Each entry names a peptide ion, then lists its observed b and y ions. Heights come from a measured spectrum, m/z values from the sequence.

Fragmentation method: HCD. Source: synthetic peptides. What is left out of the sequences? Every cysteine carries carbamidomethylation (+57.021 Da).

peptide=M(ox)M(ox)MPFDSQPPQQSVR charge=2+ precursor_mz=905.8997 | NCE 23
295.08 23 b2
426.12 23 b3
758.86 8 y13++
785.27 8 b6
811.44 100 y7
1000.36 38 b8
1026.53 15 y9
1385.68 31 y12

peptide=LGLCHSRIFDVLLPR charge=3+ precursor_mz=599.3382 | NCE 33
171.11 22 b2
175.12 12 y1
272.17 17 y2
284.20 9 b3
385.26 17 y3
412.71 30 b7++
444.23 4 b4
469.26 13 b8++
498.34 33 y4
542.79 6 b9++
581.29 5 b5
597.41 62 y5
600.30 56 b10++
608.36 48 y10++
649.84 15 b11++
676.89 92 y11++
706.38 6 b12++
712.44 26 y6
756.91 100 y12++
813.45 28 y13++
824.42 5 b7
841.96 79 y14++
859.50 13 y7
937.50 1 b8
972.59 7 y8
1084.57 1 b9
1199.60 3 b10
1298.67 2 b11
1411.75 1 b12

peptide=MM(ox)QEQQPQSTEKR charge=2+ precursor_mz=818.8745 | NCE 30
175.12 12 y1
279.08 20 b2
303.21 11 y2
407.14 10 b3
432.26 5 y3
533.30 5 y4
536.18 12 b4
620.34 15 y5
664.24 5 b5
679.84 9 y11++
753.35 10 y12++
792.30 14 b6
845.45 100 y7
973.51 25 y8
1101.56 20 y9
1230.61 8 y10
1358.67 13 y11

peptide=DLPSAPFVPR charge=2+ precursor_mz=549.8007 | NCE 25
229.12 4 b2
272.17 2 y2
343.70 1 y6++
435.75 100 y8++
484.24 1 b5
615.36 16 y5
686.40 3 y6
773.43 4 y7
870.48 9 y8

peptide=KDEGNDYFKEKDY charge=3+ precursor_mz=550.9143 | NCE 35
182.08 93 y1
244.13 28 b2
297.11 45 y2
330.14 5 b6++
341.67 12 y5++
373.17 38 b3
415.21 25 y6++
425.20 50 y3
430.19 8 b4
496.74 28 y7++
544.24 15 b5
549.25 10 b9++
554.25 50 y4
611.27 5 y9++
613.77 18 b10++
639.79 18 y10++
659.26 100 b6
677.82 12 b11++
682.34 73 y5
704.31 15 y11++
735.33 10 b12++
761.82 28 y12++
822.33 18 b7
829.41 45 y6
969.39 10 b8
992.47 8 y7
1097.49 5 b9
1107.50 5 y8
1226.53 5 b10
1278.56 3 y10

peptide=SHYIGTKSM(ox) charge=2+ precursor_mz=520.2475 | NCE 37
166.05 33 y1
225.10 100 b2
253.09 13 y2
381.18 13 y3
388.16 38 b3
476.73 3 y8++
482.23 4 y4
501.25 2 b4
539.25 21 y5
558.27 2 b5
652.33 13 y6
659.31 2 b6
815.40 9 y7

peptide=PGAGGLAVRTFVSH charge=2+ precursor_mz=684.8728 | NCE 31
155.08 12 b2
156.08 100 y1
226.12 10 b3
243.11 38 y2
283.14 5 b4
340.16 3 b5
342.18 6 y3
440.75 1 b10++
453.25 6 b6
489.25 2 y4
514.29 3 b11++
524.28 5 b7
543.81 1 y10++
563.82 5 b12++
572.32 4 y11++
590.29 3 y5
607.34 5 b13++
607.84 8 y12++
623.35 2 b8
636.35 9 y13++
746.39 5 y6
779.45 3 b9
845.46 7 y7
916.50 13 y8
1027.57 6 b11
1029.58 5 y9
1086.61 5 y10
1126.64 17 b12
1143.63 7 y11
1213.67 20 b13
1214.66 14 y12
1271.69 8 y13

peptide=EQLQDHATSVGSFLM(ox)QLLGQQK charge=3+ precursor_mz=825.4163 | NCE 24
147.11 12 y1
258.11 5 b2
275.17 19 y2
371.19 2 b3
403.23 12 y3
407.74 2 y7++
460.25 100 y4
481.26 12 y8++
505.73 2 b9++
537.80 18 y9++
555.26 2 b10++
573.34 51 y5
583.78 3 b11++
611.34 7 y10++
627.29 8 b12++
654.85 4 y11++
683.36 4 y12++
686.42 23 y6
700.83 9 b13++
732.90 2 y13++
751.34 2 b6
757.37 10 b14++
776.41 2 y14++
814.48 27 y7
822.37 9 b7
830.89 10 b15++
894.91 18 b16++
923.42 6 b8
951.46 30 b17++
961.51 43 y8
1008.00 11 b18++
1010.45 5 b9
1036.51 5 b19++
1052.53 2 y19++
1074.60 18 y9
1100.54 3 b20++
1109.07 5 y20++
1109.52 12 b10
1164.57 4 b21++
1166.54 7 b11
1221.67 5 y10
1253.58 9 b12
1308.70 2 y11
1365.72 6 y12
1400.64 8 b13
1513.73 6 b14
1660.76 1 b15

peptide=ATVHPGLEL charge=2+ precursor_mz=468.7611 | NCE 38
132.10 100 y1
173.09 13 b2
261.14 2 y2
282.15 3 b6++
409.22 74 b4
506.27 7 b5
528.30 24 y5
563.29 31 b6
665.36 3 y6
676.38 31 b7
764.43 1 y7
805.42 10 b8
865.48 2 y8

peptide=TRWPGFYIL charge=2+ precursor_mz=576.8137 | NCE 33
132.10 15 y1
245.19 14 y2
258.16 4 b2
373.19 4 b6++
444.24 5 b3
454.72 11 b7++
598.31 8 b5
745.38 51 b6
908.44 100 b7
1021.53 13 b8

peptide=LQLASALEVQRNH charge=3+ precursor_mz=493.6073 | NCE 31
156.08 100 y1
242.15 82 b2
270.12 5 y2
355.23 6 b3
391.70 6 y6++
426.22 14 y3
448.24 17 y7++
483.76 22 y8++
527.28 40 y9++
554.28 44 y4
562.79 66 y10++
619.34 93 y11++
653.35 34 y5
683.37 9 y12++
782.39 56 y6
895.47 28 y7
966.51 7 y8
1053.54 18 y9
1124.58 7 y10

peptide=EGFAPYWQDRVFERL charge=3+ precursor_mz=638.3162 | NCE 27
187.07 4 b2
334.14 7 b3
405.18 2 b4
410.25 1 y6++
531.79 3 y8++
624.83 13 y9++
706.36 11 y10++
754.89 100 y11++
790.40 16 y12++
863.94 4 y13++
892.45 2 y14++

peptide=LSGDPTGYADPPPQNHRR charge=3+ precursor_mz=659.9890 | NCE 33
175.12 6 y1
201.12 4 b2
373.17 3 b4
404.22 2 y6++
452.75 7 y7++
501.27 100 y8++
704.35 1 y12++
754.87 1 y13++
803.40 3 y14++
807.43 1 y6
1001.54 6 y8

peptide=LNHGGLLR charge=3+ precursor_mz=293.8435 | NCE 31
175.12 58 y1
228.13 10 b2
288.20 29 y2
326.70 35 y6++
365.19 3 b3
383.72 6 y7++
401.29 5 y3
458.31 21 y4
479.24 5 b5
515.33 100 y5
652.39 2 y6